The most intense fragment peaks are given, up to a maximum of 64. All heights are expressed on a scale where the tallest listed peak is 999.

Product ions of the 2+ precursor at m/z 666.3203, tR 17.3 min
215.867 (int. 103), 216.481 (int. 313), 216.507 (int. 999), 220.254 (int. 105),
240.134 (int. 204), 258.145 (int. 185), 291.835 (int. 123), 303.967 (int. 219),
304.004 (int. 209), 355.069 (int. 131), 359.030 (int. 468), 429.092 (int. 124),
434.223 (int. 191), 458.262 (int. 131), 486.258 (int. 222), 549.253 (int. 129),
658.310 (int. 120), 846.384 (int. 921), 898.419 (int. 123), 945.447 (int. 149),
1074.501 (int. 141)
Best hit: KEEVPAEN[+0.9840]GETK (very likely, 90%)
Modifications: deamidation on N8; Precursor error: +0.6 ppm; Matched intensity: 45%; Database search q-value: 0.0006; Species: Danio rerio; Neutral mass: 1330.626 Da
Peaks accounted for: 846.384 is y8; 486.258 is b4; 240.134 is b2-18; 434.223 is y4; 258.145 is b2; 945.447 is y9; 1074.501 is y10; 458.262 is a4; 549.253 is y5; 898.419 is b8

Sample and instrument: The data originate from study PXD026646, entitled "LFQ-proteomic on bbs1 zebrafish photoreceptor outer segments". Sample species: Danio rerio. Conditions of this sample: material: photoreceptor outer segments (retina); genotype: wild type sibling; time: adult, 5 months; extract: sucrose gradient enriched outer segments. Proteolysis was carried out with trypsin. MS instrument: Q Exactive HF | fragmentation: HCD.